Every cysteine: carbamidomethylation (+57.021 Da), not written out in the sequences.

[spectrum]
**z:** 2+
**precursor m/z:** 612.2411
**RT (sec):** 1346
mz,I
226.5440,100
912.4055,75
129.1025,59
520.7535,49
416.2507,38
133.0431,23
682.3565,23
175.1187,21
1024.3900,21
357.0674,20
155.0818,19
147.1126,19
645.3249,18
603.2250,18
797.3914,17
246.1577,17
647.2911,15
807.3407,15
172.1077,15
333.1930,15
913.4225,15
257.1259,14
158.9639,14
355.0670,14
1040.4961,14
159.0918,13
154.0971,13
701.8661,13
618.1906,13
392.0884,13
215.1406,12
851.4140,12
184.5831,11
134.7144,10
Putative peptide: QAGCCGPCWK
Reliability: 0.99
Other candidates: none in contention
Molecular formula: C49H74N16O15S3
Calculated mass: 1222.4682 Da
Error: -0.4 ppm
Explained intensity: 29%
Bond coverage: 6 of 9
From protein: Uncharacterized protein (FOMPIDRAFT_1022521, S8EE07)
Measured neutral mass: 1222.468 Da
Explained peaks:
mz,ion
129.1025,y1-18
133.0431,imm. C(cam)
1024.3900,y8
147.1126,y1
603.2250,precursor-18^2
647.2911,y5
807.3407,y6
172.1077,a2
333.1930,y2
257.1259,b3
159.0918,imm. W

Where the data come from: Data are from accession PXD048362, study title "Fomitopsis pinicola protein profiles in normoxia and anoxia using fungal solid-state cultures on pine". Organism of origin: Fomitopsis pinicola. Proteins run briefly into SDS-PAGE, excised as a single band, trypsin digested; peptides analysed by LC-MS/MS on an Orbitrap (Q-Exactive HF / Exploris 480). The protease used was trypsin. Spectrometer: Orbitrap Exploris 480.